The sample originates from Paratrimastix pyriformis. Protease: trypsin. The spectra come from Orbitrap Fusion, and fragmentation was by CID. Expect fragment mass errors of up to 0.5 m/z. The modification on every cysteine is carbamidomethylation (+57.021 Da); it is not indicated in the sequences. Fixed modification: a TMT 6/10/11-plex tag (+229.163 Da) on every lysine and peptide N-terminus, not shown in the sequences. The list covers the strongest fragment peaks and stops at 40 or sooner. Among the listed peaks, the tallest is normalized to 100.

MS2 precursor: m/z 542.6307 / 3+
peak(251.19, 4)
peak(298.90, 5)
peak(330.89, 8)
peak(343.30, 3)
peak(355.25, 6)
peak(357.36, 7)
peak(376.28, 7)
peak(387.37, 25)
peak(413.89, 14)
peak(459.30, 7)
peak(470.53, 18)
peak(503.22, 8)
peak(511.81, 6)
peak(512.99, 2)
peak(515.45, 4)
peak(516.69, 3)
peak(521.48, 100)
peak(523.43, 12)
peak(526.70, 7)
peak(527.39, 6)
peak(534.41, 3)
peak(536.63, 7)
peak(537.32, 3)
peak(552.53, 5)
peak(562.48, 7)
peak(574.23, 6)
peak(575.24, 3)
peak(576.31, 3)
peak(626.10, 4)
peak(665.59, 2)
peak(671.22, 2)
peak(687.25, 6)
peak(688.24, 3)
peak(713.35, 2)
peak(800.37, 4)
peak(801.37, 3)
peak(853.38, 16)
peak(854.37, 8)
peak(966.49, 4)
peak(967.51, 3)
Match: TPFYDLHM[+15.9949]K
Confidence in the match: 99%
Modified residues: oxidation on M8; Molecular formula: C70[13C]8H118N14[15N]2O19S; Calculated monoisotopic mass: 1624.8689 Da; Backbone bonds with an ion: 4 of 8; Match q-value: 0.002; Residues whose order the peaks leave open: T1-D5
Matched peaks: 330.89 = y3++, 376.28 = y1, 387.37 = y4++, 523.43 = y2, 853.38 = b5, 854.37 = b5 M+1, 966.49 = b6